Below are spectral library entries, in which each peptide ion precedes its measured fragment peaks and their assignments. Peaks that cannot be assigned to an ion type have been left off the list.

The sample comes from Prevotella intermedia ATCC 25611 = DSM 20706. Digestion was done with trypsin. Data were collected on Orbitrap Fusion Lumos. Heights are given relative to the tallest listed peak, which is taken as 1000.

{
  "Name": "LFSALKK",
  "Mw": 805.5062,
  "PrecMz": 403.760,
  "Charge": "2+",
  "peak_list": [[84.080, 143, "immonium K-NH3"], [86.096, 1000, "immonium L/I"], [120.080, 600, "immonium F"], [129.102, 690, "y1-H2O"], [130.086, 63, "y1-NH3"], [147.112, 148, "y1"], [233.165, 392, "a2"], [242.186, 123, "internal-LK"], [261.159, 59, "b2"], [275.207, 168, "y2"], [288.134, 90, "internal-FSA-H2O"], [306.144, 55, "internal-FSA"], [388.292, 64, "y3"], [459.325, 52, "y4"], [546.361, 349, "y5"], [693.430, 164, "y6"]]
}
Estimated confidence: 0.99

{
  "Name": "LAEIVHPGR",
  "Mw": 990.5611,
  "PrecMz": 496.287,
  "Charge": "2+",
  "peak_list": [[86.096, 538, "immonium L/I"], [102.055, 74, "immonium E"], [110.071, 171, "immonium H"], [157.133, 482, "a2"], [173.092, 40, "internal-AE-CO"], [175.119, 142, "y1"], [185.128, 704, "b2"], [185.165, 32, "internal-IV-CO"], [201.087, 122, "internal-AE"], [213.160, 27, "internal-IV"], [215.139, 107, "internal-EI-CO"], [232.140, 41, "y2"], [233.629, 169, "y4++"], [235.119, 24, "internal-HP"], [237.134, 56, "internal-VH"], [243.134, 85, "internal-EI"], [283.164, 112, "y5++"], [286.176, 57, "a3"], [312.166, 94, "y3-NH3"], [314.171, 736, "b3"], [329.193, 850, "y3"], [339.706, 150, "y6++"], [342.203, 18, "internal-EIV"], [350.218, 45, "internal-IVH"], [395.222, 188, "y7-H2O++"], [399.260, 96, "a4"], [404.227, 193, "y7++"], [413.239, 86, "internal-AEIV"], [427.254, 129, "b4"], [439.745, 259, "y8++"], [448.241, 53, "y4-H2O"], [449.226, 27, "y4-NH3"], [466.252, 818, "y4"], [479.262, 36, "internal-EIVH"], [498.327, 25, "a5"], [526.323, 29, "b5"], [548.294, 19, "y5-NH3"], [565.320, 1000, "y5"], [635.387, 23, "a6"], [663.381, 46, "b6"], [678.404, 464, "y6"], [789.435, 57, "y7-H2O"], [807.446, 573, "y7"], [878.482, 271, "y8"]]
}
Estimated confidence: 0.99

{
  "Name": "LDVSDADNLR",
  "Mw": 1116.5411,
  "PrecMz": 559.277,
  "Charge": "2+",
  "peak_list": [[86.096, 203, "immonium L/I"], [158.092, 10, "y1-NH3"], [159.113, 31, "internal-VS-CO"], [169.097, 11, "internal-VS-H2O"], [175.119, 74, "y1"], [187.107, 112, "internal-VS"], [201.123, 228, "a2"], [215.102, 26, "internal-DV"], [229.118, 429, "b2"], [271.177, 14, "y2-NH3"], [284.124, 19, "internal-DVS-H2O"], [288.203, 22, "y2"], [300.192, 20, "a3"], [302.134, 31, "internal-DVS"], [328.186, 53, "b3"], [385.219, 14, "y3-NH3"], [397.207, 19, "b4-H2O"], [402.246, 163, "y3"], [415.218, 14, "b4"], [445.223, 10, "y8++"], [500.246, 11, "y4-NH3"], [517.272, 95, "y4"], [588.310, 351, "y5"], [703.336, 375, "y6"], [772.357, 34, "y7-H2O"], [773.348, 22, "y7-NH3"], [790.368, 1000, "y7"], [871.424, 17, "y8-H2O"], [872.416, 10, "y8-NH3"], [889.435, 455, "y8"], [986.453, 18, "y9-H2O"], [987.444, 17, "y9-NH3"], [1004.462, 317, "y9"]]
}
Estimated confidence: 0.99